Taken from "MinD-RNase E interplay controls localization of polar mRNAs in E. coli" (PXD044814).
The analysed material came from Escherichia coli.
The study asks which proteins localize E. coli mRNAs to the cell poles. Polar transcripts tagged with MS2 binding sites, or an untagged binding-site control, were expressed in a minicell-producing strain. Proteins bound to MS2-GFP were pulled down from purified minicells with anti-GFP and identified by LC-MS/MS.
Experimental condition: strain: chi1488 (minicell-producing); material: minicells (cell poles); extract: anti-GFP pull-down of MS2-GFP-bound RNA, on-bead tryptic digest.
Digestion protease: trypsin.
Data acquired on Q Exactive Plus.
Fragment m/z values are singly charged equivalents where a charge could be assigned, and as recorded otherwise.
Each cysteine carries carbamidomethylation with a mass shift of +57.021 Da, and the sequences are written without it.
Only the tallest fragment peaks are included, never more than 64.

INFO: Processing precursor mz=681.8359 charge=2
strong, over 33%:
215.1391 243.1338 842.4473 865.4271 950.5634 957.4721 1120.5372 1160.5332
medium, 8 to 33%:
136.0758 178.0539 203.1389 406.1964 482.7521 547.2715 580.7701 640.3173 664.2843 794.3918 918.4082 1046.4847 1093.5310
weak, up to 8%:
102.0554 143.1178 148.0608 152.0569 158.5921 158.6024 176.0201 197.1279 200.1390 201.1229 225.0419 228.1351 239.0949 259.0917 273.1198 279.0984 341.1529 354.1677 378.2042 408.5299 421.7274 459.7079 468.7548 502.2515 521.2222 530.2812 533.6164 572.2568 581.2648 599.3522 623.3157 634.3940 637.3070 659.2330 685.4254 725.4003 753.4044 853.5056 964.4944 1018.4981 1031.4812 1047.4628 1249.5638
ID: LEYDPNRSANIA (near certain)
Modifications: none; Calculated mass: 1361.6575 Da; Bond coverage: 6 of 11; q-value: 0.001; Organism: Escherichia coli
Explained peaks:
102.0554	immonium E
136.0758	immonium Y
200.1390	int(NI-CO)
203.1389	y2
215.1391	a2
228.1351	int(NI)
243.1338	b2
273.1198	int(SAN)
279.0984	int(YD)
378.2042	a3
406.1964	b3
421.7274	y8++
521.2222	b4
572.2568	b10-NH3++
580.7701	b10++
637.3070	b11++
640.3173	int(PNRSAN)
842.4473	y8
957.4721	y9
1018.4981	a9
1046.4847	b9
1120.5372	y10
1160.5332	b10